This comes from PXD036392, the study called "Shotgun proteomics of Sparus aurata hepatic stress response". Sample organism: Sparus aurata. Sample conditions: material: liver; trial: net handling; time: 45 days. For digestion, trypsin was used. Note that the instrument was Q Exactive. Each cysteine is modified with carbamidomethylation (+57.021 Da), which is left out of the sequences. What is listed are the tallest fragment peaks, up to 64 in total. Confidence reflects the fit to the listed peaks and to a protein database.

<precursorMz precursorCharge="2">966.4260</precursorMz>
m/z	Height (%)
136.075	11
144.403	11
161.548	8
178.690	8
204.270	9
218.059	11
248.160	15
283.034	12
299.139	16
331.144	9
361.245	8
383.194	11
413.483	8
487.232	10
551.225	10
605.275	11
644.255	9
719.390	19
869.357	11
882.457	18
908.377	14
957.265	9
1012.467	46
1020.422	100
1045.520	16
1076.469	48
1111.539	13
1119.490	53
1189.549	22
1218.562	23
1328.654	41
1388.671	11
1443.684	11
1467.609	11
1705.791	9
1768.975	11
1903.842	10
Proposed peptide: YYGCGLVVPECLEGCR (prob. 90%)
Mods: only the fixed ones; Theoretical neutral mass: 1930.8376 Da; Precursor mass error: -0.1 ppm; Bond coverage: 4 of 15; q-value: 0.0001; Observed mass: 1930.837 Da
Explained peaks:
  1020.422 y8
  1119.490 y9
  1218.562 y10
  299.139 a2
  1388.671 y12
  136.075 immonium Y
  331.144 internal-CGL